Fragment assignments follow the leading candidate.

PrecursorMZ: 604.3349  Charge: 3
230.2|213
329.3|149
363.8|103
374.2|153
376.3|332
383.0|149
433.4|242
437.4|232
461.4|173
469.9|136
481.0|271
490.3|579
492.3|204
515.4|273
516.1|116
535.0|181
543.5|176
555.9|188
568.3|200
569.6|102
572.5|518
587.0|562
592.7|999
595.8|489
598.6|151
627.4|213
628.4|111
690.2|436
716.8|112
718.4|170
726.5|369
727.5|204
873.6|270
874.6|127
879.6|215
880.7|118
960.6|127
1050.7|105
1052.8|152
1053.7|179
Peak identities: {"y1": 376.3, "y2": 433.4, "y3": 490.3, "y5^2": 383.0, "y7^2": 469.9, "y8^2": 543.5, "y9^2": 592.7, "b4": 627.4, "b5": 726.5, "b5^2": 363.8, "b6": 873.6, "b6^2": 437.4, "b7": 960.6, "b7^2": 481.0, "b11^2": 690.2, "b12^2": 718.4, "b8-18^2": 515.4, "parent-18^3": 598.6, "b4 iso1": 628.4, "b5 iso1": 727.5, "b6 iso1": 874.6}
Candidate: (tmt)-LQGVVFSSC(cam)NGGK(tmt) (confidence 99%)
Modified residues: a TMT 6/10/11-plex tag on the N-terminus, carbamidomethylation on C9 and a TMT 6/10/11-plex tag on K13
Molecular formula: C73[13C]8H133N19[15N]2O23S
Monoisotopic mass: 1809.9813 Da
Error: +0.9 ppm
Share of listed intensity explained: 58%
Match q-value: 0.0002
Protein match: Cullin N-terminal domain-containing protein (PAPYR_2819, A0ABQ8USA0)
Residues the ladder does not order: L1-V4, C9-N10

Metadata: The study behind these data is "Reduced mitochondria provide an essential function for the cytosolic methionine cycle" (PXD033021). Sample from Paratrimastix pyriformis. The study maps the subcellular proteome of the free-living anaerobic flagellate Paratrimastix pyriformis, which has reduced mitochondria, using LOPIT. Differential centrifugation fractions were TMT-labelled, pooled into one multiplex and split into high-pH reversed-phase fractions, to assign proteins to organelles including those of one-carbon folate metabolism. The sample: material: cells; tmt channels: differential centrifugation subcellular fractions (LOPIT). The digesting enzyme was trypsin. The instrument in this experiment was Orbitrap Fusion; ions were fragmented by CID. The fragment scans are low resolution (about ±0.5 m/z).